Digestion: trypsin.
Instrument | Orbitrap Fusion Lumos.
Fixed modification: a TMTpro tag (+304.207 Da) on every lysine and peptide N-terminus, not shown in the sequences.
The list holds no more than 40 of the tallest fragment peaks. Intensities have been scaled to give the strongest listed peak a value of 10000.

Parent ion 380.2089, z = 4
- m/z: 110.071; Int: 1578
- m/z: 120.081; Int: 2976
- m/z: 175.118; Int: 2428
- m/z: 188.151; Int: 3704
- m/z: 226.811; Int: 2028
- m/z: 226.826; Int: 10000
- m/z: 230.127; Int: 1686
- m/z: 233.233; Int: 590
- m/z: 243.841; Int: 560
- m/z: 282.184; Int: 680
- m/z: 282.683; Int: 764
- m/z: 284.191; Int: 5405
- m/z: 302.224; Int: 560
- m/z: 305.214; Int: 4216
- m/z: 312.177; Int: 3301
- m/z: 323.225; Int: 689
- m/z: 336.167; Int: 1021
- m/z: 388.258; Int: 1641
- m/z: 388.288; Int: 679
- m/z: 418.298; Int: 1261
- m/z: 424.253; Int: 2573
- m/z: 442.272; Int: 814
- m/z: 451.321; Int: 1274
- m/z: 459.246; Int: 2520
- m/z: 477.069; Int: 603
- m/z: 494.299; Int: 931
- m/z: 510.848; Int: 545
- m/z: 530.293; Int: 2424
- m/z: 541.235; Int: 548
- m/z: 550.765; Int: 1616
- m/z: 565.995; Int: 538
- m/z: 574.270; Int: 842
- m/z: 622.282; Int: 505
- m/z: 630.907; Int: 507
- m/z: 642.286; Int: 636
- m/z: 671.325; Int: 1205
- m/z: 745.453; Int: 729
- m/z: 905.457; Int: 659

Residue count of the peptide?
A total of 10 residues.

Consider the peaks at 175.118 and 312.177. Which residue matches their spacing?
Spacing 137.059 -> histidine (H), residue mass 137.059.

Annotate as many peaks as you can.
110.07 -> immonium H, 120.08 -> immonium F, 175.12 -> y1, 230.13 -> y3^2, 305.21 -> whole tag, 312.18 -> y2, 336.17 -> y5^2, 418.30 -> b1, 424.25 -> b5^2, 459.25 -> y3, 530.29 -> b7^2, 550.77 -> y9^2, 574.27 -> y4, 671.33 -> y5

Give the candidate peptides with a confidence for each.
LTGRDPDFHR
Posterior probability: 0.99

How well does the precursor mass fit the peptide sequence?
Theoretical m/z = 380.2091, thus error = -0.4 ppm.

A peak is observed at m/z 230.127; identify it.
m/z 230.127 is identified as y3^2, representing the last 3 residues (FHR), charge 2+.

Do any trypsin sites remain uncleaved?
1: after R4.

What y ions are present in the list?
y1, y2, y3, y4, y5 and y9.